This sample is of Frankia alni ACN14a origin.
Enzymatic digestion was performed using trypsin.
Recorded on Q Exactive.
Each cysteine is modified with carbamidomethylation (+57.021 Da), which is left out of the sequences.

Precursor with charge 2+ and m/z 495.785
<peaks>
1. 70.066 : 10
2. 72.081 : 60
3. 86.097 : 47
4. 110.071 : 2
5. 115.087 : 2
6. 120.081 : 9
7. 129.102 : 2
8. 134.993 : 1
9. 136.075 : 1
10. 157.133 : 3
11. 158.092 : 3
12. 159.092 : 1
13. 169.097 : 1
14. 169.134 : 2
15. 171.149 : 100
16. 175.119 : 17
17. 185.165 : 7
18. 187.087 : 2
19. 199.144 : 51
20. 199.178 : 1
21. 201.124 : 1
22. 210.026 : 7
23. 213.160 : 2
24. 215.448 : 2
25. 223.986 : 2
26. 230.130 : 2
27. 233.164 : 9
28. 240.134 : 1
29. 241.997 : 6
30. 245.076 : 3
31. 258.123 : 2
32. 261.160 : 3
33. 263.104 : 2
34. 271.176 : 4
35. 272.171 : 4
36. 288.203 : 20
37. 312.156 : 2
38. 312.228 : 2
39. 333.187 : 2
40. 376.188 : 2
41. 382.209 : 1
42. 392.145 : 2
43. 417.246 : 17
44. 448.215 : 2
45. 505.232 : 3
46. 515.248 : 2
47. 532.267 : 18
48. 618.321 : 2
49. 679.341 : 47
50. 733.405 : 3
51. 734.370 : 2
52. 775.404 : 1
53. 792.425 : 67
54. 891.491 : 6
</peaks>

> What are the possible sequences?
VVIFDELR
Reliability: 99%

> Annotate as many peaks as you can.
175.119 -> y1, 288.203 -> y2, 417.246 -> y3, 532.267 -> y4, 679.341 -> y5, 792.425 -> y6, 891.491 -> y7, 199.144 -> b2, 312.228 -> b3, 158.092 -> y1-NH3, 271.176 -> y2-NH3, 515.248 -> y4-NH3, 258.123 -> y4-NH3++, 775.404 -> y6-NH3, 171.149 -> a2, 185.165 -> internal-VI-CO, 213.160 -> internal-VI, 233.164 -> internal-IF-CO, 245.076 -> internal-DE, 261.160 -> internal-IF, 263.104 -> internal-FD, 376.188 -> internal-IFD, 392.145 -> internal-FDE, 505.232 -> internal-IFDE, 72.081 -> V immonium, 86.097 -> L/I immonium, 120.081 -> F immonium

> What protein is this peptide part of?
Thioredoxin domain-containing protein (FRAAL5494, Q0REI3), residues 208 to 215.

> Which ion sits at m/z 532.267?
At m/z 532.267: y4, corresponding to the last 4 residues (DELR), charge 1+.

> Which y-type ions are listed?
y1, y2, y3, y4, y5, y6 and y7.